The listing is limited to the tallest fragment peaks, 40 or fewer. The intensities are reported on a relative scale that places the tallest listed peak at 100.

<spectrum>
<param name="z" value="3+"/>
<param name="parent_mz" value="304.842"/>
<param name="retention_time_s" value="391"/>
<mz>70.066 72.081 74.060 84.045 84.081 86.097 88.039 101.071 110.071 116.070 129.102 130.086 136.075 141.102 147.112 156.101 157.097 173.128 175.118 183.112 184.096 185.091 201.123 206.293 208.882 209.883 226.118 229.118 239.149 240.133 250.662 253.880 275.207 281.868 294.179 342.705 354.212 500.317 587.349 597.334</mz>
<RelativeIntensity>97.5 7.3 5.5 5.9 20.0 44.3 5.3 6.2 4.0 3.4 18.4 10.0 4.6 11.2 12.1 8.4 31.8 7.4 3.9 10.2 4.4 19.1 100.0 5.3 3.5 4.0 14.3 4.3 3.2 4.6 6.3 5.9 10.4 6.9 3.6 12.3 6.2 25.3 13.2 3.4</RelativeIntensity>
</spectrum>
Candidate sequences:
  DLPSPQKK (99%)
Modified residues: none; Monoisotopic mass: 911.5076 Da; Share of listed intensity explained: 82%; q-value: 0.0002; Source protein: Immunoglobulin heavy constant mu (Ighm, P01872)
Explained peaks:
- 70.066: immonium P
- 74.060: y1^2
- 84.045: immonium Q-NH3
- 84.081: immonium K-NH3
- 86.097: immonium L/I
- 88.039: a1
- 101.071: immonium Q
- 129.102: y1-H2O
- 130.086: y1-NH3
- 147.112: y1
- 157.097: int PS-CO
- 185.091: int PS
- 201.123: a2
- 226.118: int PQ
- 229.118: b2
- 250.662: y4^2
- 275.207: y2
- 294.179: y5^2
- 342.705: y6^2
- 354.212: int PQK
- 500.317: y4
- 587.349: y5

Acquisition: In terms of species, the sample is from Mus musculus. Conditions of this sample: genotype: wild type; treatment: anti-MCCA antibody pull-down. Protease for the digest: trypsin. Fragment spectra were generated by HCD and measured on Q Exactive.